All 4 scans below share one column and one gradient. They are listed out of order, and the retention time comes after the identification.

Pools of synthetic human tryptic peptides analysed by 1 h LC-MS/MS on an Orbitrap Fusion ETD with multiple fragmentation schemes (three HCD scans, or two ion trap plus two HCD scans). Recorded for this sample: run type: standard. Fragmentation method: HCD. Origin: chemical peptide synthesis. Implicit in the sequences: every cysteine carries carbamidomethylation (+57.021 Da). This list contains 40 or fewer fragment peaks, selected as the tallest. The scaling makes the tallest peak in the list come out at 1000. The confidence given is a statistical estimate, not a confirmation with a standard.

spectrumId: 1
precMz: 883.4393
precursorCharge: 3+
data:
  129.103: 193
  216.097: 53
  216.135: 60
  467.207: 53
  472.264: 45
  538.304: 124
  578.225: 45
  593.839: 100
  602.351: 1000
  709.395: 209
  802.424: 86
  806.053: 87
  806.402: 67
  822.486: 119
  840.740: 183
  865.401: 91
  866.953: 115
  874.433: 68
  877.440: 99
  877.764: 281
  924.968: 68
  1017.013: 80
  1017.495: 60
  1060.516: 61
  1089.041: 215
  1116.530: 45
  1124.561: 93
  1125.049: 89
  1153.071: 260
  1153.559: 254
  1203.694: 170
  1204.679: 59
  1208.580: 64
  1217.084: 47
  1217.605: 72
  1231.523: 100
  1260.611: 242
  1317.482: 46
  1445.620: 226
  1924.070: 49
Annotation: 822.486 (y7), 1203.694 (y10 +PQR), 602.351 (y10^2), 709.395 (y12^2 +VD), 802.424 (y14^2 +AD), 866.953 (y15^2 +E), 1017.013 (y18^2 +GQD), 1060.516 (y19^2 +S), 1124.561 (y21^2 +AG), 1153.071 (y22^2 +G), 1217.084 (y23^2 +Q), 1260.611 (y24^2 +S), 840.740 (y24^3), 216.135 (b2 +KS), 1231.523 (b13), 1445.620 (b15 +VD), 1089.041 (b21^2), 129.103 (y1-H2O), 593.839 (y10-NH3^2), 1208.580 (y23-NH3^2), 877.440 (p-H2O^3), 877.764 (p-NH3^3), 216.097 (internal SQ)
Top hit: KSQGAGSGQDEADVDPQRPPRPEVK (confidence 99%)
Recorded at 18.9 min

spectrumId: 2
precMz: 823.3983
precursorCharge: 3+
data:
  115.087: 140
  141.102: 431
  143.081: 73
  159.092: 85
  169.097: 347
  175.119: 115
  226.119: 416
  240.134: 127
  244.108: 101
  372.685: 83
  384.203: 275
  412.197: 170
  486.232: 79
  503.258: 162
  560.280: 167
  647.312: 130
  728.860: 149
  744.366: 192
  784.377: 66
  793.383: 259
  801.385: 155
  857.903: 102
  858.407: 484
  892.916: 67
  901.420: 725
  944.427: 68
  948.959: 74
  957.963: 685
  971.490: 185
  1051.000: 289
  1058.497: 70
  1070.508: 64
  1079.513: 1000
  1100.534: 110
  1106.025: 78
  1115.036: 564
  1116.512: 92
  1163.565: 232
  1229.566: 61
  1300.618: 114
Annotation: 175.119 (y1 +R), 503.258 (y5), 560.280 (y6 +G), 647.312 (y7 +S), 744.366 (y8 +P), 372.685 (y8^2), 801.385 (y9 +G), 858.407 (y10 +G), 971.490 (y11 +L), 1100.534 (y12 +E), 1229.566 (y13 +E), 1300.618 (y14 +A), 728.860 (y15^2 +R), 793.383 (y16^2 +E), 857.903 (y17^2 +E), 901.420 (y18^2 +S), 957.963 (y19^2 +L), 1051.000 (y20^2 +W), 1079.513 (y21^2 +G), 1115.036 (y22^2 +A), 1163.565 (y23^2 +P), 143.081 (b2 +AA), 240.134 (b3 +P), 486.232 (y5-NH3), 784.377 (y16-H2O^2), 948.959 (y19-H2O^2), 1070.508 (y21-H2O^2), 1106.025 (y22-H2O^2), 115.087 (a2), 141.102 (internal AP-CO), 169.097 (internal AP), 226.119 (internal PAG), 244.108 (internal GW), 412.197 (internal PAGW), 159.092 (Imm-W)
Top hit: AAPAGWLSEERAEELGGPSGPGSSR (confidence 99%)
Recorded at 35.1 min

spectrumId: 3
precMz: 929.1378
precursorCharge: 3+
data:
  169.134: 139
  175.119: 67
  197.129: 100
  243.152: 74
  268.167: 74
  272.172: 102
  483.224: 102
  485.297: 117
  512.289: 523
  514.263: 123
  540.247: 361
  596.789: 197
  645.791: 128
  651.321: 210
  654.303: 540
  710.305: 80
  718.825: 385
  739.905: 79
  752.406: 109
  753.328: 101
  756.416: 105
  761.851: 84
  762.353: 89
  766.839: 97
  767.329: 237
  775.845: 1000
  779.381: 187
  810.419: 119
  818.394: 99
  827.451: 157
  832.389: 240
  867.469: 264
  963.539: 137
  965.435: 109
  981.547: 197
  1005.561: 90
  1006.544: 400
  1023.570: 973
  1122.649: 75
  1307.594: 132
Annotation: 175.119 (y1 +R), 272.172 (y2 +P), 485.297 (y4 +GR), 243.152 (y4^2), 756.416 (y7 +AAE), 827.451 (y8 +A), 1023.570 (y10 +PV), 512.289 (y10^2), 1122.649 (y11 +V), 739.905 (y14^2 +ENL), 514.263 (b4), 651.321 (b5 +H), 779.381 (b6 +Q), 965.435 (b8 +GE), 483.224 (b8^2), 540.247 (b9^2 +N), 596.789 (b10^2 +L), 1307.594 (b11 +D), 654.303 (b11^2), 718.825 (b12^2 +E), 775.845 (b13^2 +N), 832.389 (b14^2 +L), 810.419 (y8-NH3), 1005.561 (y10-H2O), 1006.544 (y10-NH3), 762.353 (b6-NH3), 818.394 (b7-H2O), 645.791 (b11-NH3^2), 710.305 (b12-NH3^2), 766.839 (b13-H2O^2), 767.329 (b13-NH3^2), 169.134 (internal VP-CO), 197.129 (internal VP), 268.167 (internal PVA)
Top hit: VREEHQGENLDENLVPVAAAEGRPR (confidence 99%)
Recorded at 29.9 min

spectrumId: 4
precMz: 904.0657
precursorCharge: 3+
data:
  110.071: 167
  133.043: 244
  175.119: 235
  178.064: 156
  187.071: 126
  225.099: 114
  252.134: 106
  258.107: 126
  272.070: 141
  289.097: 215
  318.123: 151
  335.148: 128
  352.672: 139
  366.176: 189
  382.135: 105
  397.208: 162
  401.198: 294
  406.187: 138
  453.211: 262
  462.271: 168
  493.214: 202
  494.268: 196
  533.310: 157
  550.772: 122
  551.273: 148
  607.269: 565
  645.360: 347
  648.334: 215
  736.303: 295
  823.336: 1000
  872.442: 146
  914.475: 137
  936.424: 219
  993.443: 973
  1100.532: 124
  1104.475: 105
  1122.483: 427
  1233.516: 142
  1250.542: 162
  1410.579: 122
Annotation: 175.119 (y1 +R), 335.148 (y2 +C), 406.187 (y3 +A), 493.214 (y4 +S), 607.269 (y5 +N), 736.303 (y6 +E), 823.336 (y7 +S), 936.424 (y8 +L), 993.443 (y9 +G), 1122.483 (y10 +E), 1250.542 (y11 +Q), 1410.579 (y12 +C), 366.176 (b3 +VEH), 453.211 (b4 +S), 352.672 (b7^2 +PGP), 401.198 (b8^2 +P), 914.475 (b9 +L), 1100.532 (b11 +AD), 550.772 (b11^2), 318.123 (y2-NH3), 1104.475 (y10-H2O), 1233.516 (y11-NH3), 187.071 (internal AD), 225.099 (internal HS), 252.134 (internal PGP), 258.107 (internal QE), 289.097 (internal CQ), 397.208 (internal PLAD), 462.271 (internal PGPPL), 533.310 (internal PGPPLA), 110.071 (Imm-H), 133.043 (Imm-C(cam)), 551.273 (b11^2 isotope)
Top hit: VEHSPGPPLADAECQEGLSENSACR (confidence 99%)
Recorded at 28.5 min